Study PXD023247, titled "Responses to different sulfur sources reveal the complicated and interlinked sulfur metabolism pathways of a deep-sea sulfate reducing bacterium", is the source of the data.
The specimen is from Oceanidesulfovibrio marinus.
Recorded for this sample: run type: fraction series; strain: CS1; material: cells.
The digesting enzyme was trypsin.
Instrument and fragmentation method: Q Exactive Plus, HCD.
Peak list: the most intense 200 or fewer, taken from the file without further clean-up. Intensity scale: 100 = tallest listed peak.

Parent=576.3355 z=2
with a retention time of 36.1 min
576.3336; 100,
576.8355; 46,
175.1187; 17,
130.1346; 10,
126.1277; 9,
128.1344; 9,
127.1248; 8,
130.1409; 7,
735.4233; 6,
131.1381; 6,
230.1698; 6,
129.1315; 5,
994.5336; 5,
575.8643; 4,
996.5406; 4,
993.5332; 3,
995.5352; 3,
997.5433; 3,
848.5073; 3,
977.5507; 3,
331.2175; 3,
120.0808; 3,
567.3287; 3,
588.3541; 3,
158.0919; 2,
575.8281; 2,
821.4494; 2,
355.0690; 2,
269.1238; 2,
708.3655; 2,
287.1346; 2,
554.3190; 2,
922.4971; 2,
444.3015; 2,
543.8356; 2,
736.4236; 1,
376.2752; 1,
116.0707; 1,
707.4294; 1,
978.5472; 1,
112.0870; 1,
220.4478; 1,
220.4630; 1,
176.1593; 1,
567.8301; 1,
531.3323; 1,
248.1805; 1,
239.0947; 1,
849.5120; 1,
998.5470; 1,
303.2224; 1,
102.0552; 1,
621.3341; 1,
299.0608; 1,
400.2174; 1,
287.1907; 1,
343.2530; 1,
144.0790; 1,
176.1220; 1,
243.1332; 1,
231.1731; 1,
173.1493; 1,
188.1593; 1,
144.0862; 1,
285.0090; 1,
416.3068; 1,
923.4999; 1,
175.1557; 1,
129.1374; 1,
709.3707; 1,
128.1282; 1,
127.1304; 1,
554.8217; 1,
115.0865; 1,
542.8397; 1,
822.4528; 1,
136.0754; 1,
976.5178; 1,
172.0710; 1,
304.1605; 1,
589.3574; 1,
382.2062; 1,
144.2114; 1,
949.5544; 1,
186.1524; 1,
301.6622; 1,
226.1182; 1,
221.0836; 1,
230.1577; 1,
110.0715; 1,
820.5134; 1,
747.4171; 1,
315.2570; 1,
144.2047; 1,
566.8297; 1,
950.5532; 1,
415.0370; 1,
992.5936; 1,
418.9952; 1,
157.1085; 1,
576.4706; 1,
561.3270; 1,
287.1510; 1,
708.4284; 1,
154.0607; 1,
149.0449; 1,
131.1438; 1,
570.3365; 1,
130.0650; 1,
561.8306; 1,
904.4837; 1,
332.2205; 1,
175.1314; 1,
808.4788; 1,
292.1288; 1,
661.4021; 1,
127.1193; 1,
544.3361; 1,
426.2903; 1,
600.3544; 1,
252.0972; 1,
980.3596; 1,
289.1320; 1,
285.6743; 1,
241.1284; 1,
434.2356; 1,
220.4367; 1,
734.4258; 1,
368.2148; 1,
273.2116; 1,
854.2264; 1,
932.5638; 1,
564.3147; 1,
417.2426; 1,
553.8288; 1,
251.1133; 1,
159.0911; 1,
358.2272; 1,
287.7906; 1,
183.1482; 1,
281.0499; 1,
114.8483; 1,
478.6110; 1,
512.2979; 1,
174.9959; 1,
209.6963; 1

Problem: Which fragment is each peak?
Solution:
y1 175.1187
y2 304.1605
y3 417.2426
y4 564.3147
y5 621.3341
y6 708.3655
y7 821.4494
b1 331.2175
b2 444.3015
b3 531.3323
b4 588.3541
b5 735.4233
b6 848.5073
b7 977.5507
y1-H2O 157.1085
y1-NH3 158.0919
y2-NH3 287.1346
y3-NH3 400.2174
b2-H2O 426.2903
a1 303.2224
a2 416.3068
a5 707.4294
a6 820.5134
a7 949.5544
precursor-H2O²⁺ 567.3287
precursor²⁺ 576.3336
int(LE) 243.1332
int(SGF) 292.1288
imm. E 102.0552
imm. R-NH3 112.0870
imm. F 120.0808
whole tag 230.1698
tag reporter 126.1277
tag reporter 127.1193
tag reporter 127.1248
tag reporter 127.1304
tag reporter 128.1282
tag reporter 128.1344
tag reporter 129.1315
tag reporter 129.1374
tag reporter 130.1346
tag reporter 130.1409
tag reporter 131.1381
tag reporter 131.1438
y1+i 176.1220
whole tag+i 231.1731
b1+i 332.2205
precursor-H2O²⁺+i 567.8301
precursor²⁺+i 576.8355
b4+i 589.3574
a5+i 708.4284
y6+i 709.3707
b5+i 736.4236
y7+i 822.4528
b6+i 849.5120
a7+i 950.5532
b7+i 978.5472

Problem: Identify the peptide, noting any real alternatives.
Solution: [TMT6plex]-TISGFLER 99%

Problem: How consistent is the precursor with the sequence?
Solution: With a calculated m/z of 576.3347, the error comes to +1.3 ppm.